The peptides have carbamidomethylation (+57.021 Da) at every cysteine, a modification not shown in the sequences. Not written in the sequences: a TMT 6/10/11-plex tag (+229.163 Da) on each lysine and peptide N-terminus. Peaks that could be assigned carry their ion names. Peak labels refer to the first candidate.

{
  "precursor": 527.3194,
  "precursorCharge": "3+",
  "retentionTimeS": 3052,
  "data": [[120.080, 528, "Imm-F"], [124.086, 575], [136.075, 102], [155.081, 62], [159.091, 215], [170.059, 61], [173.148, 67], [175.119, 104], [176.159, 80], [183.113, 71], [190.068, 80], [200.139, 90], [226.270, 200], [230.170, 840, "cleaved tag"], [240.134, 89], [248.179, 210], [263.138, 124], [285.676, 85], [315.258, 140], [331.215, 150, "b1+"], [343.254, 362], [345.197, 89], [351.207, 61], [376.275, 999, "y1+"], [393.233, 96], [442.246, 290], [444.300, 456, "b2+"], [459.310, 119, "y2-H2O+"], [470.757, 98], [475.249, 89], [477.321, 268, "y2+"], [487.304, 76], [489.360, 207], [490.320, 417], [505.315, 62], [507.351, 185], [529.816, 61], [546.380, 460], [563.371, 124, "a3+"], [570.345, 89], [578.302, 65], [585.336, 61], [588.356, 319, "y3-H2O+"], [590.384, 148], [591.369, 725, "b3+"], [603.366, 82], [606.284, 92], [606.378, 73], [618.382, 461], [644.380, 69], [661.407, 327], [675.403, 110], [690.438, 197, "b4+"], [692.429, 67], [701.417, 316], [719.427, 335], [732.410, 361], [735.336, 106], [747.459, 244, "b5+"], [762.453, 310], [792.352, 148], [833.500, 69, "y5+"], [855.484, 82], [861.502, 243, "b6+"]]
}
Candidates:
1. TLFVGNLETK - 99%
Modified residues: only the fixed ones | Theoretical neutral mass: 1578.9387 Da | Share of listed intensity explained: 39% | Cleavages seen: 8 of 9 | Protein: RNA-binding protein 7 (RBM7, Q9Y580) | Protein's organism: Homo sapiens | Neutral mass: 1578.936 Da

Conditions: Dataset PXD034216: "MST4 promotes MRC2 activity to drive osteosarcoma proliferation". organism=Homo sapiens. Sample details: strain: SaOS-2; material: osteosarcoma cells; tmt mix: MST4 overexpression and empty vector control, three replicates each. Proteolysis was carried out with trypsin. Instrument: Orbitrap Fusion (fragmentation by HCD).